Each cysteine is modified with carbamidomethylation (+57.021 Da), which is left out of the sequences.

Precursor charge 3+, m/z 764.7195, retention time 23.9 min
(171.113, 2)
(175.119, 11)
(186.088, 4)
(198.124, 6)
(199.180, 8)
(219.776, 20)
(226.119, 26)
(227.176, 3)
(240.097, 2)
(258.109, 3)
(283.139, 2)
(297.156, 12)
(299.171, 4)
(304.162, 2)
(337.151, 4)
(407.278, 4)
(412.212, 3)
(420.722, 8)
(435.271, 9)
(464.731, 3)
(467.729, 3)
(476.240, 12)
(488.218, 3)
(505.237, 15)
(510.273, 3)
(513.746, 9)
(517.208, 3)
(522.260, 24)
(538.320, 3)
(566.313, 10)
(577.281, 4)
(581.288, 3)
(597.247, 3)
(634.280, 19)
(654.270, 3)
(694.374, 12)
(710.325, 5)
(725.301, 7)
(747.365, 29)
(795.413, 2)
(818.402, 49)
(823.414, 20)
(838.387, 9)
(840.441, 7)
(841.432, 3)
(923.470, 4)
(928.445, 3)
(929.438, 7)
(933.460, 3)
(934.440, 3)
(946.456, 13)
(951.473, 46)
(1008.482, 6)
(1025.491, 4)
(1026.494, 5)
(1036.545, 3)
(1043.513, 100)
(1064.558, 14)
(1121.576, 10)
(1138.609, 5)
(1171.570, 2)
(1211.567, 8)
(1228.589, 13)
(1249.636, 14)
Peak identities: 175.119 is y1 +R, 304.162 is y2 +E, 505.237 is y4 +NS, 634.280 is y5 +E, 747.365 is y6 +L, 818.402 is y7 +A, 946.456 is y8 +Q, 1043.513 is y9 +P, 522.260 is y9(2+), 1171.570 is y10 +Q, 1228.589 is y11 +G, 929.438 is y16(2+), 227.176 is b2 +IL, 435.271 is b4 +AH, 566.313 is b5 +M, 694.374 is b6 +Q, 823.414 is b7 +E, 412.212 is b7(2+), 951.473 is b8 +Q, 476.240 is b8(2+), 1064.558 is b9 +I, 1121.576 is b10 +G, 1249.636 is b11 +Q, 928.445 is y8-18, 464.731 is y8-18(2+), 1026.494 is y9-17, 513.746 is y9-17(2+), 577.281 is y10-18(2+), 1211.567 is y11-17, 933.460 is b8-18, 934.440 is b8-17, 467.729 is b8-17(2+), 199.180 is a2, 407.278 is a4, 538.320 is a5, 171.113 is internal-IG, 186.088 is internal-GQ, 198.124 is internal-QP-28, 226.119 is internal-QP, 240.097 is internal-QE-18, 258.109 is internal-QE, 283.139 is internal-GQP, 297.156 is internal-PQA, 299.171 is internal-QIG, 517.208 is internal-MQEQ
Putative peptide: ILAHMQEQIGQPQALENSER, 0.99
Modifications: none; Monoisotopic mass: 2291.1328 Da; Precursor mass error: +1.7 ppm; Matched intensity: 85%; Backbone bonds with an ion: 16 of 19; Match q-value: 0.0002; Protein: Serine/threonine-protein kinase ROP18 (ROP18, Q2PAY2); Observed mass: 2291.137 Da; Order not fixed by the main ion series: A3-H4, N17-S18

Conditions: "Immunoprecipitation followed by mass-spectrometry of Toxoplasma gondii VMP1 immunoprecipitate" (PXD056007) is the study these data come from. The biological material was derived from Toxoplasma gondii RH. Sample conditions: strain: RH TIR1; material: tachyzoites grown in human foreskin fibroblasts; genotype: parental (RHTIR1); treatment: no auxin (IAA); time: 48 h post-infection; extract: anti-HA immunoprecipitate. Proteins were subjected to digestion with trypsin. Instrument: Q Exactive HF, HCD.